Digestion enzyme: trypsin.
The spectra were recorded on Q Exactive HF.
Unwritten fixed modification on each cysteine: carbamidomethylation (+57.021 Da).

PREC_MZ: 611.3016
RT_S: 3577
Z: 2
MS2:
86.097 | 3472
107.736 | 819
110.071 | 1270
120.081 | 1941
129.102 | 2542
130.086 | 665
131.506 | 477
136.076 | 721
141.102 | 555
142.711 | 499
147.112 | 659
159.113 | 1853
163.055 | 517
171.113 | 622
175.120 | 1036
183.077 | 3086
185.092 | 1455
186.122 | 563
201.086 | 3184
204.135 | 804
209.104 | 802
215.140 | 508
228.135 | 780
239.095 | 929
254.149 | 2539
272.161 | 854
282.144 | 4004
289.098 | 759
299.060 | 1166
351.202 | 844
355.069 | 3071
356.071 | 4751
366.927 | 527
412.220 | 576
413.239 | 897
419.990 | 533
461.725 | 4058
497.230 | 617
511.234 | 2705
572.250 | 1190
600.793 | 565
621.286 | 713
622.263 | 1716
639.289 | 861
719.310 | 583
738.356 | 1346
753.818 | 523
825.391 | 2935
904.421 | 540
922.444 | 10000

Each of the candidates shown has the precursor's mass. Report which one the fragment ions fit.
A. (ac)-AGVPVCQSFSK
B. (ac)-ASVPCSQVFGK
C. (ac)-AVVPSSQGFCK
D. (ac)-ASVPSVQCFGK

Choose D, (ac)-ASVPSVQCFGK. Looking at matched b and y ions, we get 1 for A, 7 for B, 3 for C and 10 for D.

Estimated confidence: near certain, 99%
Peak labels: 120.081 imm F | 129.102 y1-H2O | 130.086 y1-NH3 | 147.112 y1 | 183.077 b2-H2O | 185.092 PS internal | 186.122 y2-H2O | 201.086 b2 | 204.135 y2 | 228.135 VQ internal | 272.161 a3 | 282.144 b3-H2O | 289.098 QC internal | 351.202 y3 | 412.220 PSVQ internal | 461.725 y8++ | 511.234 y4 | 572.250 PSVQC internal | 622.263 y5-NH3 | 639.289 y5 | 738.356 y6 | 825.391 y7 | 922.444 y8